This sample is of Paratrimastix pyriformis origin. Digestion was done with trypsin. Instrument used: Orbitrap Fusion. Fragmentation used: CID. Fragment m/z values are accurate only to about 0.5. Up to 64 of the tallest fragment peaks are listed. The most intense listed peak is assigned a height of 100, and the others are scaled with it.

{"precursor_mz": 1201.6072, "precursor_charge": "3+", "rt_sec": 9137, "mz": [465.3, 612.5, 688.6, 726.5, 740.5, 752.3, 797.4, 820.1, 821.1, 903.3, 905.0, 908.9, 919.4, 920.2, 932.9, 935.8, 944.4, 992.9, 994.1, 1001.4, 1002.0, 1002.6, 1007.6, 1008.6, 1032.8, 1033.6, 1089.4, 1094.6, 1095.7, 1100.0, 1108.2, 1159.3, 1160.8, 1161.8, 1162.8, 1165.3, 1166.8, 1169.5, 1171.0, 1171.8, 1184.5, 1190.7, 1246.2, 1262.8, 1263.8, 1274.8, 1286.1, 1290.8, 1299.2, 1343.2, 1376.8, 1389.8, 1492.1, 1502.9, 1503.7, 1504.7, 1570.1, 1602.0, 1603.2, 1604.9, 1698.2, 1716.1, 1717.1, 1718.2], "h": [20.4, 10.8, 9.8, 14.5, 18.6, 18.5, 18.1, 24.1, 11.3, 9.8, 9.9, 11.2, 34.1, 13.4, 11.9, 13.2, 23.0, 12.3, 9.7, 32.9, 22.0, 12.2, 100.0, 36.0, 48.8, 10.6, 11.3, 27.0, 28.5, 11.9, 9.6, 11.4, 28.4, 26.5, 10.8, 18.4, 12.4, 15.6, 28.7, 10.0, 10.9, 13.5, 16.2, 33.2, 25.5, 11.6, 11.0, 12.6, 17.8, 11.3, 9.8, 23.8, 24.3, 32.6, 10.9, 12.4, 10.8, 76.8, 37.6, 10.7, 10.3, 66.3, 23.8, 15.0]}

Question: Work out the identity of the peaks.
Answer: 465.3 -> y4 | 612.5 -> y5 +M[Oxidation] | 726.5 -> y6 +N | 797.4 -> y7 +A | 1007.6 -> y9 +PI | 1094.6 -> y10 +S | 1262.8 -> y12 +PA | 1376.8 -> y13 +N | 1492.1 -> y14 +D | 1604.9 -> y15 +L | 1001.4 -> y19^2+ | 1165.3 -> y22^2+ +DIV | 1286.1 -> y25^2+ +GAN | 919.4 -> b6 | 1032.8 -> b7 +I | 1160.8 -> b9 +GA | 1274.8 -> b10 +N | 1389.8 -> b11 +D | 1502.9 -> b12 +I | 1602.0 -> b13 +V | 1716.1 -> b14 +N | 1570.1 -> b28^2+ | 935.8 -> y18-H2O^2+ | 1246.2 -> b22-H2O^2+ | 1008.6 -> y9 M+1 | 1033.6 -> b7 M+1 | 1263.8 -> y12 M+1 | 1603.2 -> b13 M+1 | 1717.1 -> b14 M+1

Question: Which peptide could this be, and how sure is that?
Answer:
  [TMT6plex]-TDC[Carbamidomethyl]TLVIGANDIVNPDALDNPASPIANM[Oxidation]PVIH - very high

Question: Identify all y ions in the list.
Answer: y4, y5, y6, y7, y9, y10, y12, y13, y14, y15, y19, y22 and y25.

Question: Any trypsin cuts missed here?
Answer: Count: 0.

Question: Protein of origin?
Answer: NAD(P) transhydrogenase, mitochondrial (PAPYR_8461, B0F474), residues 417 to 448.

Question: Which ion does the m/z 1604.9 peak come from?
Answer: You are looking at y15 at m/z 1604.9, which corresponds to the last 15 residues (LDNPASPIANMPVIH), charge 1+.